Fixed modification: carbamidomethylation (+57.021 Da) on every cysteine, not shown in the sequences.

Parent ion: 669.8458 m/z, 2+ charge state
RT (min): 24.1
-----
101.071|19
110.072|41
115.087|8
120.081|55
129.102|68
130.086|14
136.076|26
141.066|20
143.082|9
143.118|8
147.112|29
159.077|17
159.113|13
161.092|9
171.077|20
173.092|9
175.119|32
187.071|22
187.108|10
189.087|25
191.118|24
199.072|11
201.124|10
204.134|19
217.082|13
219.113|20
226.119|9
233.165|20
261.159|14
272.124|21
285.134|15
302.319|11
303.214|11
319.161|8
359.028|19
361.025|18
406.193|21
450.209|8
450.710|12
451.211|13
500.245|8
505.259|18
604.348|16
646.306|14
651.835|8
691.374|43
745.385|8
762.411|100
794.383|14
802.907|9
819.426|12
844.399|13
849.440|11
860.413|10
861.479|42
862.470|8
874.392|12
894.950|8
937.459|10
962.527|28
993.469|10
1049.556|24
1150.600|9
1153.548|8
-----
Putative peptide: TSTSTVASSLAASR
Probability: 99%
Modified residues: none | Theoretical neutral mass: 1337.6787 Da | Mass error: -1.2 ppm | Matched intensity: 32% | Backbone bonds with an ion: 8 of 13 | Precursor neutral mass: 1337.677 Da
Peak assignments:
mz,ion
161.092,a2
171.077,b2-H2O
175.119,y1
189.087,b2
272.124,b3-H2O
604.348,y6
691.374,y7
745.385,y8-NH3
762.411,y8
861.479,y9
962.527,y10
1049.556,y11
1150.600,y12

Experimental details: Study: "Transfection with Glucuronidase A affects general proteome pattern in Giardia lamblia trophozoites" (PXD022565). The specimen is from Giardia duodenalis assemblage B. Experimental condition: strain: WBC6; material: trophozoites; genotype: wild type (untransfected); medium: modified TYI-S-33. Protease: trypsin. The peptide ions were fragmented by HCD; the mass spectrometer was Q Exactive HF.